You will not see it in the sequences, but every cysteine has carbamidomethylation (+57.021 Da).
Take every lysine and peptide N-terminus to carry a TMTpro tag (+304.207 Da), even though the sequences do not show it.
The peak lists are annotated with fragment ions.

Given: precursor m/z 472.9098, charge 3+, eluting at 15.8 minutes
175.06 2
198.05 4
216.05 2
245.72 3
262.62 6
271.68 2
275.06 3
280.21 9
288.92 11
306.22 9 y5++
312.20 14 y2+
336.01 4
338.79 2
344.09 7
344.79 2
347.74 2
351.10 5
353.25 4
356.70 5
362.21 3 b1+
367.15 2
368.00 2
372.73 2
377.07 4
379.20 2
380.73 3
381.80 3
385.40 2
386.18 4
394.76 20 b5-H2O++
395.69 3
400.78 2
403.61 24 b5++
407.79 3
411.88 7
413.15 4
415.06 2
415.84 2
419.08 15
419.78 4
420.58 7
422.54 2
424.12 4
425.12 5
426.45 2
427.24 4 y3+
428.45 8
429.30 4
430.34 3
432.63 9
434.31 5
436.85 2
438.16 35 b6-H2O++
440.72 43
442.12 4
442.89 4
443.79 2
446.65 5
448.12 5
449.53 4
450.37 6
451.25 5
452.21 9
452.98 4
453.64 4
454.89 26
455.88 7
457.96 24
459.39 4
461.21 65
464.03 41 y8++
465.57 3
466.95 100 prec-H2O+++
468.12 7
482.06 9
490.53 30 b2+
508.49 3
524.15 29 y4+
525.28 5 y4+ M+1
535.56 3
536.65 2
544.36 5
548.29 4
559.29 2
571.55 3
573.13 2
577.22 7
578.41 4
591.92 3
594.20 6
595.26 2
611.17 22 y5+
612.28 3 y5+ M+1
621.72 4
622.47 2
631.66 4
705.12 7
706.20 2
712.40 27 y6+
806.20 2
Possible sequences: {"GQSQTSPDHR": 0.99}
Molecular formula: C51[13C]7H94N18[15N]2O21
Theoretical neutral mass: 1415.7078 Da
Mass error: -0.2 ppm
Protein match: Serine/arginine repetitive matrix protein 2 (SRRM2, Q9UQ35)
Organism: Homo sapiens
Residues whose order the peaks leave open: S3-Q4, H9-R10

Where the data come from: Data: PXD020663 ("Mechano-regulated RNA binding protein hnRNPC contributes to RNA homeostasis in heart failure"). Biological source: Homo sapiens. For digestion, trypsin was used. The measurements used Orbitrap Fusion Lumos as the mass spectrometer and CID for fragmentation. Fragment m/z values are accurate only to about 0.5.